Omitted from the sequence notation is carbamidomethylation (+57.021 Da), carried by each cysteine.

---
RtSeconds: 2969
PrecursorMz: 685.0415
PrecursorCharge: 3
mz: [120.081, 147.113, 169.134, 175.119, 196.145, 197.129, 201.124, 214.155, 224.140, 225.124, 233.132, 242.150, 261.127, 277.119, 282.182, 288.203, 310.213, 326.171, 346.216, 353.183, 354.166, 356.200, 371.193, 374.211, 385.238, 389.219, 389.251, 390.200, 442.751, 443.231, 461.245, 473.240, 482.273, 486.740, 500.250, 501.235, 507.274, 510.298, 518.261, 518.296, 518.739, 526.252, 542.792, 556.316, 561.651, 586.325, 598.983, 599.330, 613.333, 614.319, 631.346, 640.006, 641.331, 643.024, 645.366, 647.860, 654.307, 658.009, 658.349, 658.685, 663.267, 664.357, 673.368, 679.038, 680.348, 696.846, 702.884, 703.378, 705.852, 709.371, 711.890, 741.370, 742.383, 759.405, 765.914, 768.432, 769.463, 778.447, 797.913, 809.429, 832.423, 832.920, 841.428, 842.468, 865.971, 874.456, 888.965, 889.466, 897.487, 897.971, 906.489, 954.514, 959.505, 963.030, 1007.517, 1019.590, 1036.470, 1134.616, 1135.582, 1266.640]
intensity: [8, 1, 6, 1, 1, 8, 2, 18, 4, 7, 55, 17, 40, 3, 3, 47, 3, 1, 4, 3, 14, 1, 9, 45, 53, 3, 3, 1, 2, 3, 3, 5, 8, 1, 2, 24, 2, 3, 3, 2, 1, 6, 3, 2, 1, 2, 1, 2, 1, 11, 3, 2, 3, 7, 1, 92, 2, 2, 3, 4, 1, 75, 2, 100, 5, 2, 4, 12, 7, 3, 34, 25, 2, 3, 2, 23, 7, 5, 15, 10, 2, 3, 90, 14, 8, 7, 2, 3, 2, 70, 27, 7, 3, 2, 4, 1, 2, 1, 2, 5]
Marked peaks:
175.119: y1
288.203: y2
769.463: y6
385.238: y6^2+
442.751: y7^2+
507.274: y8^2+
542.792: y9^2+
599.330: y10^2+
647.860: y11^2+
711.890: y12^2+
768.432: y13^2+
561.651: y14^3+
906.489: y15^2+
963.030: y16^2+
242.150: b2
371.193: b3
518.261: b4
631.346: b5
759.405: b6
702.884: y12-H2O^2+
703.378: y12-NH3^2+
897.487: y15-H2O^2+
897.971: y15-NH3^2+
954.514: y16-NH3^2+
224.140: b2-H2O
225.124: b2-NH3
353.183: b3-H2O
354.166: b3-NH3
500.250: b4-H2O
501.235: b4-NH3
613.333: b5-H2O
614.319: b5-NH3
742.383: b6-NH3
1266.640: b11-H2O
874.456: b15-H2O^2+
214.155: a2
679.038: precursor-H2O^3+
277.119: int EF
282.182: int PLA
389.219: int FLQ
390.200: int LEF
482.273: int DPRL
526.252: int PLAED
120.081: imm(F)
Assignment: QLEFLQPLAEDPRLDLR (99%)
Modified residues: none; Formula: C92H149N25O28; Calculated mass: 2052.1004 Da; Mass error: +1.1 ppm; Matched intensity: 56%; Cleavages seen: 13 of 16; Observed mass: 2052.103 Da

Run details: Conditions of this sample: run type: standard. Fragmentation = HCD. Material: synthetic peptides.